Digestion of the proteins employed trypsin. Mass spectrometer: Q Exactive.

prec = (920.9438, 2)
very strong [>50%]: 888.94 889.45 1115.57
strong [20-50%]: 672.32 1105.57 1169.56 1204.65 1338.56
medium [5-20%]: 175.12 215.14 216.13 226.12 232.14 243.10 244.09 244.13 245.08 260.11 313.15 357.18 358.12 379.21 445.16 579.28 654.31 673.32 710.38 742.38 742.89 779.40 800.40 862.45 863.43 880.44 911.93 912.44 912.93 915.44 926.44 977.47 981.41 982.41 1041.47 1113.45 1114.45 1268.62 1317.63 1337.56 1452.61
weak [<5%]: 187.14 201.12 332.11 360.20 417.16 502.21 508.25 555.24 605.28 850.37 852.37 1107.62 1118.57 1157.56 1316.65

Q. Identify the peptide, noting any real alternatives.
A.
- [Acetyl]-AEDSKVKDM[Oxidation]SLAEFGR (prob. 99%)

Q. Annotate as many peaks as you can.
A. 175.12 y1; 232.14 y2; 243.10 b2; 332.11 internal EDS; 358.12 b3; 379.21 y3; 417.16 a4; 445.16 b4; 508.25 y4; 555.24 b5-H2O; 579.28 y5; 654.31 b6-H2O; 672.32 b6; 710.38 y13-CH4SO 2+; 742.38 y13 2+; 742.89 y13 2+ 13C; 779.40 y7; 862.45 y8-CH4SO; 888.94 prec-CH4SO 2+; 889.45 prec-CH4SO 2+ 13C; 911.93 prec-H2O 2+; 912.44 prec-H2O 2+ 13C; 915.44 b8; 926.44 y8; 977.47 y9-CH4SO; 1041.47 y9; 1105.57 y10-CH4SO; 1169.56 y10; 1268.62 y11

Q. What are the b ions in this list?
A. b2, b3, b4, b6 and b8.